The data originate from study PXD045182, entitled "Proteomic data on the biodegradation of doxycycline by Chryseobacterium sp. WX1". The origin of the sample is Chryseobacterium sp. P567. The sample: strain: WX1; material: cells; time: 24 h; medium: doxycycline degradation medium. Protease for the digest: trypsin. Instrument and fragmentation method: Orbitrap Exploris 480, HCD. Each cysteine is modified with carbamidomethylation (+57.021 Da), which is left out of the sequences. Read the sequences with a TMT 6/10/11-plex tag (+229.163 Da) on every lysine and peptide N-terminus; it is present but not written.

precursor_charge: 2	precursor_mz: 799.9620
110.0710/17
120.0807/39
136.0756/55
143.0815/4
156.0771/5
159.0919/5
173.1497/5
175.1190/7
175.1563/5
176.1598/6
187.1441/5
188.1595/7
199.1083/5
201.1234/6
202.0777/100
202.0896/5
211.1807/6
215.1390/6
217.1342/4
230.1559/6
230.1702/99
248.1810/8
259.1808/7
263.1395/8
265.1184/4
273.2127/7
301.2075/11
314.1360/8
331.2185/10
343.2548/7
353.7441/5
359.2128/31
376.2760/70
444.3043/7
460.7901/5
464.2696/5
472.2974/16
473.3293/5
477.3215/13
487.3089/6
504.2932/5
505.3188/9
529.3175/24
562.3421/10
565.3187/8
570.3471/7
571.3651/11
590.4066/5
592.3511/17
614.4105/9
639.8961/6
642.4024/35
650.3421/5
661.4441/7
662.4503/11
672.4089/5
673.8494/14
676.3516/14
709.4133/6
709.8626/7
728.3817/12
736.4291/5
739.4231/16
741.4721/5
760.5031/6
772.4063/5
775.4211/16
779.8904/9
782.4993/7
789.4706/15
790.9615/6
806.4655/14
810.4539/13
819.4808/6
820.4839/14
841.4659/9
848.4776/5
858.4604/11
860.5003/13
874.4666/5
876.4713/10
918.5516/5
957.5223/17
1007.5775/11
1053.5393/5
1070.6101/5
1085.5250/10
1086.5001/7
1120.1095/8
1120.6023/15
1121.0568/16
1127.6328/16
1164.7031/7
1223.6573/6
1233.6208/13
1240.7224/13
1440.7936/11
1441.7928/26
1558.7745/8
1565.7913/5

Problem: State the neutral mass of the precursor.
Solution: By the relation M = (m/z − 1.00728) × 2, M is 1597.909 Da.

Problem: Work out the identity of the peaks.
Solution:
376.28  y1 +K
505.32  y2 +E
592.35  y3 +S
739.42  y4 +F
810.45  y5 +A
957.52  y6 +F
1070.61  y7 +I
1127.63  y8 +G
1240.72  y9 +L
359.21  b1 +E
472.30  b2 +L
529.32  b3 +G
642.40  b4 +I
789.47  b5 +F
860.50  b6 +A
1007.58  b7 +F
1223.66  b9 +SE
487.31  y2-H2O
331.22  a1
444.30  a2
614.41  a4
790.96  precursor-H2O++
120.08  immonium F
230.17  intact tag

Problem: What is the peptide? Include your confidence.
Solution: ELGIFAFSEK, probability 99%

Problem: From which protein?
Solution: Threonine--tRNA ligase (thrS, A0A1Z3W040, Chryseobacterium indologenes), residues 247 to 256 (not unique: other genes encoding it, 1).

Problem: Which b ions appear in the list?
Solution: b1, b2, b3, b4, b5, b6, b7 and b9.

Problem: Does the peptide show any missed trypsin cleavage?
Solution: No missed sites.